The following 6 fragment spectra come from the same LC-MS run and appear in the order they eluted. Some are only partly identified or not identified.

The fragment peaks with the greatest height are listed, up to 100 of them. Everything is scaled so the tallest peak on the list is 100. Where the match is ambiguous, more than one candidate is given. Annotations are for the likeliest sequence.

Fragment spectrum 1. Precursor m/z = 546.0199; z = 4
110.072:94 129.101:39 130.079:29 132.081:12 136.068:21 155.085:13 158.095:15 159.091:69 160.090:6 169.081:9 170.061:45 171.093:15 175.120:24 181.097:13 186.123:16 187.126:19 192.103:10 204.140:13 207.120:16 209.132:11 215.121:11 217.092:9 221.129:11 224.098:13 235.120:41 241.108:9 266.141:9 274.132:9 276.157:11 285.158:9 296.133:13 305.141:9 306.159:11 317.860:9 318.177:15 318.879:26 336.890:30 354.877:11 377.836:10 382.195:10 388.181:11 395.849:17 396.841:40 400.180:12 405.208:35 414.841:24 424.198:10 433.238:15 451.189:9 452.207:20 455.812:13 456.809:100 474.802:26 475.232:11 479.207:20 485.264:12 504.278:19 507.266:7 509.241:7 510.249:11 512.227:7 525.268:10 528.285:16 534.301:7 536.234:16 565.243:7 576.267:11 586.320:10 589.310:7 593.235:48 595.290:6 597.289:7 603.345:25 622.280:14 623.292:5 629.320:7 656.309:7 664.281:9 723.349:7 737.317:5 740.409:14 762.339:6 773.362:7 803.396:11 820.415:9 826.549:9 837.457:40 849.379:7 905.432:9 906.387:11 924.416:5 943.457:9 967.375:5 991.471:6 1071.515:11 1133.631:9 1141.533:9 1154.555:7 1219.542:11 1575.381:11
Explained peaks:
* 318.177 = y3 +NGK
* 405.208 = y4 +S
* 504.278 = y5 +V
* 603.345 = y6 +V
* 740.409 = y7 +H
* 837.457 = y8 +P
* 129.101 = y1-H2O
* 186.123 = y2-H2O
* 388.181 = y4-NH3
* 586.320 = y6-NH3
* 296.133 = internal-THG
* 400.180 = internal-DVNA
* 110.072 = immonium H
* 159.091 = immonium W
Best match: WATHGGPTDVNAHPHVVSNGK
Confidence: 90%
Bonds covered: 6 of 20
Protein match: Glutamine--fructose-6-phosphate aminotransferase [isomerizing] (glmS, Q8NND3)
Position in protein: 81-101
Order not fixed by the main ion series: W1-H13, N19-K21

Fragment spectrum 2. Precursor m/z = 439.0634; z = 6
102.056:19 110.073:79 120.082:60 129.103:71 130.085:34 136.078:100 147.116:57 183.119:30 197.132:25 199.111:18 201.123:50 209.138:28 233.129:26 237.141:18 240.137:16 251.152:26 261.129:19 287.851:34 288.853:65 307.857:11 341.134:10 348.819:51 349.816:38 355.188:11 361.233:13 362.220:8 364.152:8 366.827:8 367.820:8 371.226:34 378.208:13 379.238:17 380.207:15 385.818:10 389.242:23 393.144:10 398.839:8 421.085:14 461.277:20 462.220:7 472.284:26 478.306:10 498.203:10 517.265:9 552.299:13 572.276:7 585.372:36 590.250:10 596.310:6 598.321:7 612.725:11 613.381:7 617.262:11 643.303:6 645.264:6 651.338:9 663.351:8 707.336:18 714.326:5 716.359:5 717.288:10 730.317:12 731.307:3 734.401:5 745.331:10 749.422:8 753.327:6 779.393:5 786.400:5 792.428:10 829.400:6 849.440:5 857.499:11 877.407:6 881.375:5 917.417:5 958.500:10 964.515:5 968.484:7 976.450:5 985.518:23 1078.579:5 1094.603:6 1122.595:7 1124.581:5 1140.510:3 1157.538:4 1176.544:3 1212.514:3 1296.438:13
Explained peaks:
* 147.116 = y1 +K
* 389.242 = y3 +EI
* 552.299 = y4 +Y
* 849.440 = y7 +PEA
* 379.238 = b3 +KLH
* 478.306 = b4 +V
* 985.518 = b9
* 1122.595 = b10 +H
* 129.103 = y1-H2O
* 130.085 = y1-NH3
* 371.226 = y3-H2O
* 361.233 = b3-H2O
* 362.220 = b3-NH3
* 968.484 = b9-NH3
* 364.152 = internal-EAY
* 590.250 = internal-PEAYE
* 102.056 = immonium E
* 110.073 = immonium H
* 120.082 = immonium F
* 136.078 = immonium Y
Best match: KLHVFSGSEHPYAAQKPEAYEIK
Confidence: 90%
Bonds covered: 8 of 22
Protein match: Large ribosomal subunit protein uL13 (rplM, Q8NST6)
Position in protein: 121-143
Order not fixed by the main ion series: K1-H3, F5-E9, P11-K16, P17-A19, E21-I22

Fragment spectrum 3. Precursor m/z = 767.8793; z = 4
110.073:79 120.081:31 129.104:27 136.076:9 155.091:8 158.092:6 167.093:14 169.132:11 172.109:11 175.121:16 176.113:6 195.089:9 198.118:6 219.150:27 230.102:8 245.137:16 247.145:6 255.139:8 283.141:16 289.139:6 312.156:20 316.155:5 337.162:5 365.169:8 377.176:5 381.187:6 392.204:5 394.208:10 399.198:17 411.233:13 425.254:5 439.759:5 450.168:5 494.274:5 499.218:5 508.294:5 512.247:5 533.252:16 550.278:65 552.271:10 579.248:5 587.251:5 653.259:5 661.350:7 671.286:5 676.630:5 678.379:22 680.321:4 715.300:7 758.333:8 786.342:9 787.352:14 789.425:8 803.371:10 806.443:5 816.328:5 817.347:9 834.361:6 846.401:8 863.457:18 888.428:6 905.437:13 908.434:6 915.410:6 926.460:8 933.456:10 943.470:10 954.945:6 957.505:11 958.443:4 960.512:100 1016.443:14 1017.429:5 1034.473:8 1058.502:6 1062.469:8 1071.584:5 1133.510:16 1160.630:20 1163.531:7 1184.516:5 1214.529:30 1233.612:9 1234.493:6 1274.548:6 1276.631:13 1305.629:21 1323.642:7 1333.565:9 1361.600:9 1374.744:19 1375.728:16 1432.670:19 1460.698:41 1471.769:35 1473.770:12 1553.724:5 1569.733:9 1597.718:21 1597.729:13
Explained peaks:
* 175.121 = y1 +R
* 550.278 = y4 +PFM
* 678.379 = y5 +K
* 806.443 = y6 +Q
* 863.457 = y7 +G
* 960.512 = y8 +P
* 1160.630 = y10 +SL
* 1374.744 = y12 +VD
* 1471.769 = y13 +P
* 247.145 = b2 +VF
* 933.456 = b8
* 1062.469 = b9 +E
* 1133.510 = b10 +A
* 1460.698 = b14
* 1597.729 = b15 +H
* 533.252 = b15^3+
* 954.945 = b18^2+ +PVD
* 158.092 = y1-NH3
* 661.350 = y5-NH3
* 943.470 = y8-NH3
* 888.428 = b17-H2O^2+
* 219.150 = a2
* 167.093 = internal-GH-CO
* 195.089 = internal-GH
* 283.141 = internal-PGQ
* 312.156 = internal-PVD
* 337.162 = internal-AAGH
* 110.073 = immonium H
* 120.081 = immonium F
Best match: VFTQADRDEAQAAGHPVDSLPGQKPFMR
Confidence: 99%
Bonds covered: 14 of 27
Protein match: methylmalonyl-CoA mutase (Cgl1529, Q8NQA9)
Position in protein: 41-68
Order not fixed by the main ion series: V1-F2, T3-D8, Q11-G14, V17-D18, S19-L20, P25-M27

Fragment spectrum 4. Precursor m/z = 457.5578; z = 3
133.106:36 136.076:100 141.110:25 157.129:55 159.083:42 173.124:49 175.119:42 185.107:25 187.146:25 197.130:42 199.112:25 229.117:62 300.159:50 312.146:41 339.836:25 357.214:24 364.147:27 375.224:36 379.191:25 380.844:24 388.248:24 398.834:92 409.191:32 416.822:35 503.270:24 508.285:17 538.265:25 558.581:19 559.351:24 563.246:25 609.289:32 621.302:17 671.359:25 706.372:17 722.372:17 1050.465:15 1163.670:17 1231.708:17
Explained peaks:
* 175.119 = y1 +R
* 538.265 = y4 +EYA
* 609.289 = y5 +A
* 722.372 = y6 +L
* 300.159 = b3 +ALD
* 136.076 = immonium Y
Best match: ALDAYDLAEYAR
Confidence: 90%
Bonds covered: 5 of 11
Protein match: Dihydrofolate synthase/folylpolyglutamate synthase (Cgl2375, Q8NN38)
Position in protein: 390-401
Order not fixed by the main ion series: A1-D3, A4-D6, E9-A11

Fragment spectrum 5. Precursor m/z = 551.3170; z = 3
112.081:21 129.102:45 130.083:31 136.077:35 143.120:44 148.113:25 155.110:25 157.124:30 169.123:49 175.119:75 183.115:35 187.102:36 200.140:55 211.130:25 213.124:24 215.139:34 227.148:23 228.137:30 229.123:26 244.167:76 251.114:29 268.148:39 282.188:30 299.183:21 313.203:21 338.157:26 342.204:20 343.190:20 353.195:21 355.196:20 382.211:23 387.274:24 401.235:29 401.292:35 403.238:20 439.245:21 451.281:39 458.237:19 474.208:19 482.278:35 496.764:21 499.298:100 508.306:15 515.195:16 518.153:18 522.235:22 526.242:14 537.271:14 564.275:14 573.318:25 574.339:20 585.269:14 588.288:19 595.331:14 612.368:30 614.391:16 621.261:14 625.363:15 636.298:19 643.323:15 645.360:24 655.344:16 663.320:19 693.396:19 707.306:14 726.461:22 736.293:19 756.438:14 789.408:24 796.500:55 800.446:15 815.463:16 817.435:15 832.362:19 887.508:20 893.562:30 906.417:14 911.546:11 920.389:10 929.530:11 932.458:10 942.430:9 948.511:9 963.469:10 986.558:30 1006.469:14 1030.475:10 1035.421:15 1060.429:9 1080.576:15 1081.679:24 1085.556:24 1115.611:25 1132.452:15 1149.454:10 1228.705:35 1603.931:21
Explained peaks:
* 175.119 = y1 +R
* 645.360 = y5
* 887.508 = y7 +NK
* 986.558 = y8 +V
* 1115.611 = y9 +E
* 1228.705 = y10 +L
* 228.137 = b2 +NL
* 625.363 = b11^2+
* 756.438 = y6-NH3
* 200.140 = a2
Best match: NLPVLEVNKLELDR
Confidence: 45%
Lower-ranked matches: NIPVLEVNKLELDR (45%)

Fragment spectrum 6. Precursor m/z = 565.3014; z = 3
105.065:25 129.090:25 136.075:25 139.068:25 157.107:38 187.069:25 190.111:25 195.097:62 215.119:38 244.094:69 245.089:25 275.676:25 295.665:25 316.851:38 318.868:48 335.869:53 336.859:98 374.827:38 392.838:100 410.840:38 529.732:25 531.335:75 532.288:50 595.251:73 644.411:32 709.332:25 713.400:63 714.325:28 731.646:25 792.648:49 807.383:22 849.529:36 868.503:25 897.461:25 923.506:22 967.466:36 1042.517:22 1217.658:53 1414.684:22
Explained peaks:
* 531.335 = y5
* 644.411 = y6 +I
* 595.251 = b6
* 157.107 = y1-H2O
Best match: HGGVEDLVDQIISGVR
Confidence: 60%

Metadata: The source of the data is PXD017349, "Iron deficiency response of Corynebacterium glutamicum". Sample origin: Corynebacterium glutamicum ATCC 13032. Experimental condition: strain: ATCC 13032; genotype: wild type; material: cells; medium: glucose minimal medium; time: late exponential phase; treatment: regular iron; dose: 36 µM iron. Proteins were subjected to digestion with trypsin. The peptides were measured on TripleTOF 6600.